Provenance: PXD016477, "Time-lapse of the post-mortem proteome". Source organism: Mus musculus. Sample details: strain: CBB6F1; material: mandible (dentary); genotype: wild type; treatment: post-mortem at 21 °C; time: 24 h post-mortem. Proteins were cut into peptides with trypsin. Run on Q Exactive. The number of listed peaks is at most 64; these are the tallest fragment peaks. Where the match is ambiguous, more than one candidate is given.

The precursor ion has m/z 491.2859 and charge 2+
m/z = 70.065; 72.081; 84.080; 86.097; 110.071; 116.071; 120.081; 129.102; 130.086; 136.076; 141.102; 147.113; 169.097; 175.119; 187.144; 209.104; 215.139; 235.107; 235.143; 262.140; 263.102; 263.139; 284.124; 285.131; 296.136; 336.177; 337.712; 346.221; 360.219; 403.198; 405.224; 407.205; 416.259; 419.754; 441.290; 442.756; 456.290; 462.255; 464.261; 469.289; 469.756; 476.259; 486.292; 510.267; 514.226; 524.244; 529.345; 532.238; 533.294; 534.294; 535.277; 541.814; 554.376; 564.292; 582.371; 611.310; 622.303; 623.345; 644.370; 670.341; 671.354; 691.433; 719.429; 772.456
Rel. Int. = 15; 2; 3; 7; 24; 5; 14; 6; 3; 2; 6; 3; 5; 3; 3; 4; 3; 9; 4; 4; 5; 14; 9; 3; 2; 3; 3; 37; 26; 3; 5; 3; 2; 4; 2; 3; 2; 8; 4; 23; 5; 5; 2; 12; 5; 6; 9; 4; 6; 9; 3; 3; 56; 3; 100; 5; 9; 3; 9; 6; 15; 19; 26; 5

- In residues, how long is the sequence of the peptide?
  It has 8 residues.

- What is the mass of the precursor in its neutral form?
  Mass (neutral) 980.557 Da, computed as (m/z − 1.00728) × 2.

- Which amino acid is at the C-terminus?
  Proline (P)

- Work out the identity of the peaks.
  582.371: b5; 554.376: a5; 719.429: b6; 360.219: b6^2+; 110.071: H immonium; 469.289: b4; 691.433: a6; 70.065: P immonium; 120.081: F immonium; 263.139: y2; 86.097: L/I immonium; 116.071: y1; 441.290: a4

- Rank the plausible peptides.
  RLAQIHFP 85%

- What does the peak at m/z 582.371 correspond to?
  The m/z 582.371 peak is b5, meaning the first 5 residues (RLAQI), charge 1+.

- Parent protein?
  Alpha-1-antitrypsin 1-1 (Serpina1a, P07758), residues 300 to 307 (shared; other genes: 1).